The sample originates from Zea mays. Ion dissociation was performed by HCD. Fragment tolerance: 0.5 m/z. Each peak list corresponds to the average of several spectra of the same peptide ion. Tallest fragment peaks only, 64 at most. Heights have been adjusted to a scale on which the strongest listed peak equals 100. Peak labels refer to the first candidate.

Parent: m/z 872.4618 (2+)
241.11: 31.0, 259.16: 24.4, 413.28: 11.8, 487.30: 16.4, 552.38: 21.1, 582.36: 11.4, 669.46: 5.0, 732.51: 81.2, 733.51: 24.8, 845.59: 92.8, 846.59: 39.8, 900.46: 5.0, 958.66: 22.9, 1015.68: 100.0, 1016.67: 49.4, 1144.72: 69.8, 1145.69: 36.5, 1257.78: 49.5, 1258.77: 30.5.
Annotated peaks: 241.11: b2-H2O, 259.16: b2, 487.30: b4, 552.38: y5-NH3, 582.36: b5-H2O, 669.46: y12-H2O++, 732.51: y6, 733.51: y6 isotope, 845.59: y7, 846.59: y7 isotope, 958.66: y8, 1015.68: y9, 1016.67: y9 isotope, 1144.72: y10, 1145.69: y10 isotope, 1257.78: y11, 1258.77: y11 isotope
Best hit: EEEVLEGIIYPPISR (confidence 0.99)
PTMs: none
Chemical formula: C79H126N18O26
Monoisotopic mass: 1742.9091 Da
Matched intensity: 98%
Bond coverage: 7 of 14
Order not fixed by the main ion series: E3-V4, Y10-R15